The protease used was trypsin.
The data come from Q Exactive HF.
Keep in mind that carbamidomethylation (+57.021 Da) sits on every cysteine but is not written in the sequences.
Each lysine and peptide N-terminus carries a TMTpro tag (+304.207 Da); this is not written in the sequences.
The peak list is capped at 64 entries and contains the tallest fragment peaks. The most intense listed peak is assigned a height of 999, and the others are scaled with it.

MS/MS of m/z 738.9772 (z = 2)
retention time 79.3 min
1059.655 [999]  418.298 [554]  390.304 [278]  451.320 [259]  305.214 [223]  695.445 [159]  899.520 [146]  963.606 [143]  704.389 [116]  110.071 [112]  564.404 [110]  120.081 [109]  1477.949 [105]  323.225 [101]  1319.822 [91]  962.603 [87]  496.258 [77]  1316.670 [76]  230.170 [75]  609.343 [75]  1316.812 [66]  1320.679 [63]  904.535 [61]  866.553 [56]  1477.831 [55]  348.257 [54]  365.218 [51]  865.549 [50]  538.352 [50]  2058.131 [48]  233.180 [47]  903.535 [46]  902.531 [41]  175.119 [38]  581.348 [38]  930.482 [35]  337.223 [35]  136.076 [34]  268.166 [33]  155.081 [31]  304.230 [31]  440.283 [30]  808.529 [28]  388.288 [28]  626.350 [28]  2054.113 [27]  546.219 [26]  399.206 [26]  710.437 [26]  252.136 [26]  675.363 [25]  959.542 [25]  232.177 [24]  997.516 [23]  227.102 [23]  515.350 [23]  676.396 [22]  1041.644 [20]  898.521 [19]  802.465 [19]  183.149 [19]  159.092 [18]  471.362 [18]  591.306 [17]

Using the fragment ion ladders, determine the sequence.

Given a precursor m/z of 738.9772 and a charge of 2+, the neutral mass equals 1475.940 Da.

y ladder from the C-terminus, baseline water + proton = 19.018:
y1 451.320: +432.302 = K(+304.21)
y2 564.404: +113.084 = L/I
y3 695.445: +131.041 = M
y4 808.529: +113.084 = L/I
y5 865.549: +57.020 = G
y6 962.603: +97.054 = P
y7 1059.655: +97.052 = P
What is left from the last y ion to MH+: 417.29 = L/I with the terminal +304.21

b series from the N-terminal end, starting value H+ (1.007):
b1 418.298: +417.291 = L/I with the terminal +304.21
b2 515.350: +97.052 = P

The peptide assignment is LPPGIMIK, for which the calculated mass is 1475.939 Da. The ladders do not distinguish L from I.

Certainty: 99%
Peak assignments: 1059.655 y7 | 418.298 b1 | 390.304 a1 | 451.320 y1 | 305.214 intact tag | 695.445 y3 | 564.404 y2 | 962.603 y6 | 496.258 internal PPGIM | 609.343 internal PPGIMI | 866.553 y5 iso1 | 365.218 internal PPGI | 865.549 y5 | 268.166 internal PGI | 155.081 internal PG | 808.529 y4 | 399.206 internal PGIM | 252.136 internal PPG | 515.350 b2